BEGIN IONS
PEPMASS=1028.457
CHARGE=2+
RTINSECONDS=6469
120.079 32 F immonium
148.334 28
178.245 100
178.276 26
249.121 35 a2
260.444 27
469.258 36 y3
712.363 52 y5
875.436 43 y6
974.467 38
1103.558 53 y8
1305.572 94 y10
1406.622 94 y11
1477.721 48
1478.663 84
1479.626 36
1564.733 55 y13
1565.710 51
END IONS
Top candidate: EFNTSATSDEVYGWFFR
Confidence in the match: 0.90
Modifications: none
Calculated monoisotopic mass: 2054.9010 Da
Bonds covered: 7 of 16
Observed mass: 2054.899 Da
Stretches of unproven order: E1-T4, S5-A6, S8-D9, E10-V11, G13-W14, F15-R17

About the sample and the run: Conditions of this sample: organism: Saccharomyces cerevisiae. Protein cleavage by trypsin. Fragmentation was done with HCD.